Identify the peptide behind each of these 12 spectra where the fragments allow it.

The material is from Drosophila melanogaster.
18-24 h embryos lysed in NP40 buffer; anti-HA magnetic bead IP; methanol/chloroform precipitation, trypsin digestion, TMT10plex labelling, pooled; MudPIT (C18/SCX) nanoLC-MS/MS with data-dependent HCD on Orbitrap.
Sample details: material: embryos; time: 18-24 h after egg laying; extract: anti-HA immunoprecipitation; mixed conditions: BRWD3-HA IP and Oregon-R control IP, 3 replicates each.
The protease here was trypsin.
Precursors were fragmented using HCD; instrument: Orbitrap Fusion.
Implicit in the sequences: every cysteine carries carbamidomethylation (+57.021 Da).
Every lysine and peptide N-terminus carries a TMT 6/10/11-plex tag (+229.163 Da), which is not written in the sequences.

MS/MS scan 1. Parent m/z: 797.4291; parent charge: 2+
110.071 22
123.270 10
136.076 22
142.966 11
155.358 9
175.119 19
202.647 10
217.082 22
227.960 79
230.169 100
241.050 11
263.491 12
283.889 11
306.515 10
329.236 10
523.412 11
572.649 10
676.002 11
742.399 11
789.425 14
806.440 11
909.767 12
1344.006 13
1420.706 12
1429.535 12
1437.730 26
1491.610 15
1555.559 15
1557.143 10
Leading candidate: no confident match

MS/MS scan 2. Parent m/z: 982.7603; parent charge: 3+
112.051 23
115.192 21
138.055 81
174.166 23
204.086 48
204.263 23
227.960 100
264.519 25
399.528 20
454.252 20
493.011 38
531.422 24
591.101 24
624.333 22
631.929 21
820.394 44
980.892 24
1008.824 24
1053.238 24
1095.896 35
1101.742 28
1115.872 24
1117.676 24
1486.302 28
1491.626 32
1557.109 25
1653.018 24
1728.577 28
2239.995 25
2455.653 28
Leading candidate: no peptide assigned

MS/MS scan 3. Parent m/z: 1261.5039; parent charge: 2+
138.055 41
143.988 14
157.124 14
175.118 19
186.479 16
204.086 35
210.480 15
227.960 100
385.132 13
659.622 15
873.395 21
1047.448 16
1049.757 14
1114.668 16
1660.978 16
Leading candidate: no reliable match

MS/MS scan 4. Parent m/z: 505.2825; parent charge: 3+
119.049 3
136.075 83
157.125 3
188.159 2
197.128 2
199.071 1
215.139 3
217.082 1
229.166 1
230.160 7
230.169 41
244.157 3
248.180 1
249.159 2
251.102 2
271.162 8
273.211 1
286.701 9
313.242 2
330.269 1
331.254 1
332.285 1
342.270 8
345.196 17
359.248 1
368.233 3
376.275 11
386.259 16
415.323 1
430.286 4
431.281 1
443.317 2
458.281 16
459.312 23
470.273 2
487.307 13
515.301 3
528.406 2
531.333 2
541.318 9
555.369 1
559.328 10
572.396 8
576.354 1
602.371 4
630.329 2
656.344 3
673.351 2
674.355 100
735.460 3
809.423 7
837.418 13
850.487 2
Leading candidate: none found

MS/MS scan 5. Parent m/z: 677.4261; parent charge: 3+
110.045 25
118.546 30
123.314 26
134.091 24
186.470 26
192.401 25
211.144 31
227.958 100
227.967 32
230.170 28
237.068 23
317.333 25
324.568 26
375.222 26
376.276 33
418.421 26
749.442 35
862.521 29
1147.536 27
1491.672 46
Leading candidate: TLAYALPLVELLQK
Match confidence: 60%
Peaks accounted for: 749.442 is b5, 376.276 is y1, 862.521 is b6, 230.170 is intact tag

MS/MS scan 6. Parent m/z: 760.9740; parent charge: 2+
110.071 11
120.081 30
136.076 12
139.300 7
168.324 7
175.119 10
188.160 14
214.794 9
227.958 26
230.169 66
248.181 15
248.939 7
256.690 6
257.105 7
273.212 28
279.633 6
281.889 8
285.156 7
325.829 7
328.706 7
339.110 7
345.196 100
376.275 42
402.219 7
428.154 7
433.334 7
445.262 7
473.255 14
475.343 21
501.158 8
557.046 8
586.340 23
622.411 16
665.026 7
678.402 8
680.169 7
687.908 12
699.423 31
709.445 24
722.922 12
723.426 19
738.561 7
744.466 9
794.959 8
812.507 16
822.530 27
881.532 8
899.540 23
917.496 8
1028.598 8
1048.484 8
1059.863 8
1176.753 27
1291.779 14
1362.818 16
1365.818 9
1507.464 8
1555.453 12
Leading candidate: not identified

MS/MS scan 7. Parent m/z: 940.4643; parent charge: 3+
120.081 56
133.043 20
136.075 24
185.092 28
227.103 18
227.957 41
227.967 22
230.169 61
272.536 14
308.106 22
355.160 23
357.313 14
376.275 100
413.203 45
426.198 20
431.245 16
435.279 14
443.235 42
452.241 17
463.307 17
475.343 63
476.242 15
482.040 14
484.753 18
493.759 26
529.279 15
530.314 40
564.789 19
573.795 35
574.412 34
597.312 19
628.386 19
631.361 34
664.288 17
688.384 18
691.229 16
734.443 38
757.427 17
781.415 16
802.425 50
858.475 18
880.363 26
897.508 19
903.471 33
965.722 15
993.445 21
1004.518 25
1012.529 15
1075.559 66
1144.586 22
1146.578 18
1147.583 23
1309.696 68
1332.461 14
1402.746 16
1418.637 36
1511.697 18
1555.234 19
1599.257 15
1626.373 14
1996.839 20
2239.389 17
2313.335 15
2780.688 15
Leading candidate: IGLDETSNSLAAPEQAISESESEGR
Match confidence: 90%
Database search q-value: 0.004
From protein: Centrosomin (cnn, P54623)
Peaks accounted for: 230.169 is intact tag, 1418.637 is y13, 880.363 is y8, 1147.583 is b9 M+1, 993.445 is y9, 628.386 is b4, 1146.578 is b9, 858.475 is b6, 757.427 is b5, 664.288 is y6

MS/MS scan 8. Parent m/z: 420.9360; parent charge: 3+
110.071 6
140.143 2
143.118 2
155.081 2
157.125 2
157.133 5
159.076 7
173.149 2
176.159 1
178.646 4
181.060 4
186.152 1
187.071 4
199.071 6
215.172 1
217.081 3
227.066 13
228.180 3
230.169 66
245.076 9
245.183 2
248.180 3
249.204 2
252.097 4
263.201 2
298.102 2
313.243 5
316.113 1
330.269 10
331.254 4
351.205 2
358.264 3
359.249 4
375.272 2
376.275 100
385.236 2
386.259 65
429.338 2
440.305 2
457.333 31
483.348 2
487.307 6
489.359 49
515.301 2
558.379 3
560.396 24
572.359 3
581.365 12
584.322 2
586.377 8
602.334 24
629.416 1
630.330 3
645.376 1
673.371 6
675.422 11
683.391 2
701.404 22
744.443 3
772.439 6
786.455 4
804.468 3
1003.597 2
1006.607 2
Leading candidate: TIQEALK
Match confidence: 35%
Peaks accounted for: 376.275 is y1, 230.169 is intact tag, 489.359 is y2, 560.396 is y3, 701.404 is b4, 772.439 is b5, 359.249 is y1-NH3, 744.443 is a5, 358.264 is y1-H2O, 572.359 is b3, 683.391 is b4-H2O, 245.183 is y2++

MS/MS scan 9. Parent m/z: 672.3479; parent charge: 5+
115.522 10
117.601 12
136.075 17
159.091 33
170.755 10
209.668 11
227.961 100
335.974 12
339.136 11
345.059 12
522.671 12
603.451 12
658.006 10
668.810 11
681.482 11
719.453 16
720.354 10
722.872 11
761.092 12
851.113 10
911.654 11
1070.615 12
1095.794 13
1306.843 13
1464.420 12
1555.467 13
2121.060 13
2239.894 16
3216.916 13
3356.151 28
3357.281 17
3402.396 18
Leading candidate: no reliable match

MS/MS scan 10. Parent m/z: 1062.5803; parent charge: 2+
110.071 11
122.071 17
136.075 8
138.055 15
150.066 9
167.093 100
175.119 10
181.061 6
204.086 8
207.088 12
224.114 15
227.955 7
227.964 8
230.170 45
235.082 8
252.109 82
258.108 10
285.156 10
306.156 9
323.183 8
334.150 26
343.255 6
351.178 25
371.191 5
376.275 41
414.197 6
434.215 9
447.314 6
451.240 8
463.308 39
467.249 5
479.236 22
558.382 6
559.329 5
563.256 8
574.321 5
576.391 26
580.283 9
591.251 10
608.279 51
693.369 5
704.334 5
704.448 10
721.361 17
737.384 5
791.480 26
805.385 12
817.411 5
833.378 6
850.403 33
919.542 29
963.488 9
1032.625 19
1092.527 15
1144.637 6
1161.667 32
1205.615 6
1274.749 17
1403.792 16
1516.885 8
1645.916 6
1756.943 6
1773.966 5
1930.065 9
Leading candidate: no confident match

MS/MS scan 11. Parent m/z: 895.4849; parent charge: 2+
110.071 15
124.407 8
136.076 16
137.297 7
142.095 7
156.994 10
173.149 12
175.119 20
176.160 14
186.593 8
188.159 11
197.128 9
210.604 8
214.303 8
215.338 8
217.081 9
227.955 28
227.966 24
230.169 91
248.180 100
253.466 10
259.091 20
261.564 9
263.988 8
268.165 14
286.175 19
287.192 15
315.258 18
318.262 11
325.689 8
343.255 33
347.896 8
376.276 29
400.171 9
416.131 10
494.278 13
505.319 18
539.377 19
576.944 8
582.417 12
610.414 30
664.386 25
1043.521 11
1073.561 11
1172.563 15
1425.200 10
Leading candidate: TYGLSYEEIEK
Match confidence: 90%
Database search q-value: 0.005
From protein: Curly Su (cysu, Q9VEJ9)
Peaks accounted for: 230.169 is intact tag, 376.276 is y1, 664.386 is b4, 505.319 is y2, 136.076 is imm Y, 1172.563 is b8, 494.278 is b2, 1043.521 is b7

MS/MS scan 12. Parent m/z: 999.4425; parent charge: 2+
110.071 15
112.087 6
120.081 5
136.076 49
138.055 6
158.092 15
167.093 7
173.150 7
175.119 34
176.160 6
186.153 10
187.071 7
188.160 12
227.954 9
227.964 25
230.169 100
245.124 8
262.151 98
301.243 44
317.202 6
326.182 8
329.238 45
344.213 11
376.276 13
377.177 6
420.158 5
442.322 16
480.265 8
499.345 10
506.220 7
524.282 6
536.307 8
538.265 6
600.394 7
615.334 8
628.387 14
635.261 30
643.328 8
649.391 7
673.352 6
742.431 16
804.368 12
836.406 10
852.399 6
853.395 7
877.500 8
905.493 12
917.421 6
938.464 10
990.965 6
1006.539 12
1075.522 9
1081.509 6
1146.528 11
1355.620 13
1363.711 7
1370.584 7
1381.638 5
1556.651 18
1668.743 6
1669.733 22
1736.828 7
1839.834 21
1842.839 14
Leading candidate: no reliable match